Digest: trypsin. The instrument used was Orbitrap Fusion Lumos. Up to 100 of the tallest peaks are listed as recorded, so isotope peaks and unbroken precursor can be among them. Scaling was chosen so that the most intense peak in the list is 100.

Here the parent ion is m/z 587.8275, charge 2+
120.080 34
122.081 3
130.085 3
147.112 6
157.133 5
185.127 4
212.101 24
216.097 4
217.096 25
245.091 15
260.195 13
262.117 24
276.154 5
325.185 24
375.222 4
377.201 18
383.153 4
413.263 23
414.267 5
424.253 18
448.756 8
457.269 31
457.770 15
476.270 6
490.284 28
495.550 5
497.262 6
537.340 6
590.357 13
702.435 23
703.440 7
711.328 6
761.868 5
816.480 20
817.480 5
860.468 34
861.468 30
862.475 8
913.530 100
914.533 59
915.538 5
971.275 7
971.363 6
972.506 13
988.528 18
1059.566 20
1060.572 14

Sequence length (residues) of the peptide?
The peptide has 10 residues.

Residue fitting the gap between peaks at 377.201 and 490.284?
A residue mass of 113.084, that of leucine or isoleucine (L/I), matches the observed gap of 113.083.

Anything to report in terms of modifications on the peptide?
No, there is none to report.

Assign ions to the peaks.
y1 at 147.112; y2 at 276.154; y3 at 377.201; y4 at 490.284; y6 at 702.435; y7 at 816.480; y8 at 913.530; y8++ at 457.269; b2 at 262.117; y1-NH3 at 130.085; y8-NH3++ at 448.756; b2-NH3 at 245.091; NP internal at 212.101; PNI internal at 325.185; PNIV internal at 424.253; PNIVI internal at 537.340; immonium F at 120.080; y8++ iso1 at 457.770; y6 iso1 at 703.440; y7 iso1 at 817.480; y8 iso1 at 914.533; y8 iso2 at 915.538

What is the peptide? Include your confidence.
FNPNIVITEK
Confidence: 99%

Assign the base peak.
m/z 913.530 is y8: the last 8 residues (PNIVITEK), charge 1+.

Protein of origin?
T-complex protein 1 subunit gamma (SS50377_18870, V6LBA5), residues 281 to 290.